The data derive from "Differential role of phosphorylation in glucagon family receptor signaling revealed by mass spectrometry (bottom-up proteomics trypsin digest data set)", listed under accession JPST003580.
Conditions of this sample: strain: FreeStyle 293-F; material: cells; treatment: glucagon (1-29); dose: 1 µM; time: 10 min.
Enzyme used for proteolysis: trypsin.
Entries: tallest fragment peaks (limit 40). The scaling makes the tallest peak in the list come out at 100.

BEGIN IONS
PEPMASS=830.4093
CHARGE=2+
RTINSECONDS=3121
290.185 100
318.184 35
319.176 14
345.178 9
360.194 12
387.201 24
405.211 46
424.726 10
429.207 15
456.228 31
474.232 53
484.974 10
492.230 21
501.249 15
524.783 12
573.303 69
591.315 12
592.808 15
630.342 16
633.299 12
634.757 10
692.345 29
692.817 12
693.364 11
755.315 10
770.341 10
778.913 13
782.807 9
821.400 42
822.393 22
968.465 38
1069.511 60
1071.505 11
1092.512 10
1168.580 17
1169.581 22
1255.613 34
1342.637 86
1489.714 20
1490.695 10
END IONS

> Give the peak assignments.
492.23 y4, 692.35 y6 +TV, 821.40 y7 +E, 1255.61 y11, 1342.64 y12 +S, 1489.71 y13 +F, 318.18 b2 +[Carbamidomethyl]-LF, 405.21 b3 +S, 591.32 b5 +SV, 968.47 b8 +TFE, 1069.51 b9 +T, 1168.58 b10 +V, 345.18 y3-H2O, 387.20 b3-H2O, 474.23 b4-H2O, 573.30 b5-H2O, 290.19 a2, 1169.58 b10 M+1

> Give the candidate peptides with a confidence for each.
[Carbamidomethyl]-LFSSVTFETVEESK
Reliability: 90%